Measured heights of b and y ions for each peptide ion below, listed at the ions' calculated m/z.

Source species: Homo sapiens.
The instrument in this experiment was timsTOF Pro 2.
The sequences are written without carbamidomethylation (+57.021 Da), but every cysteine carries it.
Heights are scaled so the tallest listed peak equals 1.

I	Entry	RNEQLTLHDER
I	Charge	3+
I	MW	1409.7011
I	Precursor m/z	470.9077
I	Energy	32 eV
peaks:
  278.627:0.16 [y4^2+]
  304.162:0.48 [y2]
  335.169:0.71 [y5^2+]
  400.194:0.46 [b3]
  419.188:0.08 [y3]
  528.253:1.00 [b4]
  556.247:0.40 [y4]
  641.337:0.56 [b5]
  669.331:0.31 [y5]
  742.384:0.39 [b6]
  770.379:0.50 [y6]
  855.468:0.28 [b7]
  1011.522:0.31 [y8]

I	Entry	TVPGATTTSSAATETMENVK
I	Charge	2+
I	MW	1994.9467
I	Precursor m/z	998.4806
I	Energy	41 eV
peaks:
  355.198:0.15 [b4]
  489.267:0.49 [y4]
  850.398:0.31 [y7]
  951.445:0.38 [y8]
  1022.482:1.00 [y9]
  1180.551:0.10 [y11]
  1267.583:0.56 [y12]
  1469.679:0.23 [y14]

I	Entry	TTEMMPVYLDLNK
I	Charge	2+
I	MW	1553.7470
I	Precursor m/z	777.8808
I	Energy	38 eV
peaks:
  261.156:0.71 [y2]
  332.145:0.70 [b3]
  374.240:0.32 [y3]
  463.186:0.68 [b4]
  489.267:0.32 [y4]
  594.226:0.68 [b5]
  602.351:0.24 [y5]
  765.414:0.57 [y6]
  864.483:0.15 [y7]
  953.411:0.48 [b8]
  961.535:1.00 [y8]
  1092.576:0.27 [y9]
  1223.616:0.41 [y10]
  1294.606:0.21 [b11]
  1352.659:0.32 [y11]
  1408.649:0.22 [b12]

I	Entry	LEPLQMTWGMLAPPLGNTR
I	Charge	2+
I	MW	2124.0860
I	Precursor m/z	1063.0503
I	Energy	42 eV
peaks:
  340.187:0.75 [b3]
  447.231:0.41 [y4]
  453.271:0.77 [b4]
  560.315:0.81 [y5]
  581.329:0.45 [b5]
  657.368:0.74 [y6]
  712.370:0.34 [b6]
  754.421:1.00 [y7]
  813.417:0.66 [b7]
  825.458:0.58 [y8]
  938.542:0.61 [y9]
  999.497:0.80 [b8]
  1056.518:0.26 [b9]
  1126.604:0.49 [y11]
  1187.559:0.54 [b10]
  1300.643:0.41 [b11]
  1312.683:0.11 [y12]
  1371.680:0.25 [b12]
  1413.731:0.21 [y13]
  1544.771:0.40 [y14]

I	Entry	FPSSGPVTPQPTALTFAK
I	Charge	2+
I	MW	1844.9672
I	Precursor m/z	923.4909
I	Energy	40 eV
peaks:
  332.160:1.00 [b3]
  419.193:0.43 [b4]
  466.266:0.44 [y4]
  476.214:0.75 [b5]
  672.335:0.49 [b7]
  773.383:0.60 [b8]
  848.488:0.44 [y8]
  976.546:0.76 [y9]
  998.494:0.58 [b10]
  1073.599:0.41 [y10]
  1174.647:0.47 [y11]
  1370.768:0.67 [y13]
  1481.763:0.47 [b15]

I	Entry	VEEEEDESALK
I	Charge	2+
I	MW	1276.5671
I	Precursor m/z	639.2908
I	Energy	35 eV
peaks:
  229.118:0.69 [b2]
  331.234:0.66 [y3]
  418.266:0.17 [y4]
  547.309:0.70 [y5]
  662.336:0.48 [y6]
  791.378:0.15 [y7]
  920.421:0.39 [y8]
  947.348:0.25 [b8]
  1049.463:1.00 [y9]
  1178.506:0.22 [y10]

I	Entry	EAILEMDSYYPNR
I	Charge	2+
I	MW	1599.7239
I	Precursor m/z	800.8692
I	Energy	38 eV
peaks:
  314.171:0.89 [b3]
  386.215:0.39 [y3]
  427.255:0.66 [b4]
  549.278:0.83 [y4]
  712.341:0.32 [y5]
  799.373:0.46 [y6]
  802.365:1.00 [b7]
  914.400:0.32 [y7]
  1045.441:0.56 [y8]
  1174.483:0.99 [y9]

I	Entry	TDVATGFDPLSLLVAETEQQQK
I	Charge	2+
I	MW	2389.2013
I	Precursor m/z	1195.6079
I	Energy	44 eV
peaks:
  316.150:0.58 [b3]
  387.187:1.00 [b4]
  488.235:0.44 [b5]
  531.289:0.75 [y4]
  692.325:0.23 [b7]
  761.379:0.14 [y6]
  807.352:0.74 [b8]
  890.421:0.14 [y7]
  961.458:0.52 [y8]
  1060.527:0.33 [y9]
  1286.695:0.83 [y11]
  1373.727:0.44 [y12]
  1583.864:0.65 [y14]
  1629.837:0.58 [b16]

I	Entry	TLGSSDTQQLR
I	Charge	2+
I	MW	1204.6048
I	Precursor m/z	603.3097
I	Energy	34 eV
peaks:
  544.320:0.22 [y4]
  561.251:0.60 [b6]
  645.368:0.63 [y5]
  760.395:0.77 [y6]
  790.358:0.65 [b8]
  847.427:0.34 [y7]
  934.459:0.39 [y8]
  991.480:1.00 [y9]

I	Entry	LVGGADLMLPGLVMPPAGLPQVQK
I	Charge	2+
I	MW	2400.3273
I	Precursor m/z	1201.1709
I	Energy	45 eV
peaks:
  502.298:0.59 [y4]
  599.351:0.57 [y5]
  626.351:0.86 [b7]
  757.391:1.00 [b8]
  769.457:0.39 [y7]
  870.475:0.60 [b9]
  937.547:0.17 [y9]
  1024.550:0.30 [b11]
  1034.599:0.51 [y10]
  1165.640:0.19 [y11]
  1236.702:0.33 [b13]
  1367.743:0.23 [b14]
  1531.866:0.48 [y15]

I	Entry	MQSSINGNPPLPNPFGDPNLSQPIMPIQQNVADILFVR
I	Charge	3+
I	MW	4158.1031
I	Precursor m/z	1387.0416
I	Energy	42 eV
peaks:
  260.106:0.93 [b2]
  274.187:0.35 [y2]
  347.138:0.61 [b3]
  421.256:0.75 [y3]
  434.170:0.27 [b4]
  534.340:0.30 [y4]
  547.254:0.52 [b5]
  661.297:0.33 [b6]
  718.319:0.45 [b7]
  756.930:1.00 [y13^2+]
  822.451:0.19 [y14^2+]
  832.362:0.46 [b8]
  833.488:0.46 [y7]
  927.519:0.65 [y16^2+]
  932.556:0.18 [y8]
  991.548:0.65 [y17^2+]
  1035.064:0.09 [y18^2+]
  1139.551:0.42 [b11]
  1197.154:0.54 [y21^2+]
  1283.178:0.37 [y23^2+]
  1302.716:0.37 [y11]
  1510.787:0.41 [y27^2+]
  1512.853:0.43 [y13]
  1664.382:0.65 [y30^2+]